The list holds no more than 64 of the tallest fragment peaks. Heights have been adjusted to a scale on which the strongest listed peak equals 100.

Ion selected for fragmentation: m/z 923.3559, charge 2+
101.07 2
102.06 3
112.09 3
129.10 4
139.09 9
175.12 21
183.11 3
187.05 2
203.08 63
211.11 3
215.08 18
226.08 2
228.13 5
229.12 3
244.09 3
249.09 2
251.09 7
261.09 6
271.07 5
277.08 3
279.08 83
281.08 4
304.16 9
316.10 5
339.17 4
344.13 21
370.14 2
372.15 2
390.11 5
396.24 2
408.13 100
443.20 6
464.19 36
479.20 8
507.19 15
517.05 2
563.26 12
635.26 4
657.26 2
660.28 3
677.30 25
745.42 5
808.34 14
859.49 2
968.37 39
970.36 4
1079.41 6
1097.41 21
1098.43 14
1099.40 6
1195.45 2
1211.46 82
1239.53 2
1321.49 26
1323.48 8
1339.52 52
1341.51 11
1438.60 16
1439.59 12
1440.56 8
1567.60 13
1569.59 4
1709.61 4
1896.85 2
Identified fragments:
Imm-Q	101.07
Imm-E	102.06
Imm-R-NH3	112.09
y1	175.12
internal-EV-H2O	211.11
b2-CH4SO	215.08
internal-NE-H2O	226.08
internal-VQ	228.13
internal-EV	229.12
internal-NE	244.09
a2	251.09
internal-ME	261.09
b2	279.08
y2	304.16
b3-CH4SO	344.13
internal-QNE	372.15
b3-H2O	390.11
b3	408.13
b4-CH4SO	443.20
y3	464.19
a4	479.20
b4	507.19
y4	563.26
b5	635.26
y5-NH3	660.28
y5	677.30
y6	808.34
y7	968.37
y8-H2O	1079.41
y8	1097.41
y9	1211.46
y10-H2O	1321.49
y10	1339.52
y11	1438.60
Proposed sequence: M[+15.9949]MEVQNEC[+57.0215]MNVC[+57.0215]ER [60%] / MM[+15.9949]EVQNEC[+57.0215]MNVC[+57.0215]ER [40%]
The fragments leave the site open.
Source protein: Beta-crystallin B1 (crybb1, Q6DGZ8)
Location: 55-68
Precursor neutral mass: 1844.697 Da

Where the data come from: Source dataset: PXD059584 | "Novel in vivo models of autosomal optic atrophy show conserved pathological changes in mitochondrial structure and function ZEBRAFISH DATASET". The sample material stems from Danio rerio. Sample conditions: material: larval heads. Proteins were subjected to digestion with trypsin. The instrument in this experiment was Q Exactive. Note that fragments of known charge are reported as if singly charged.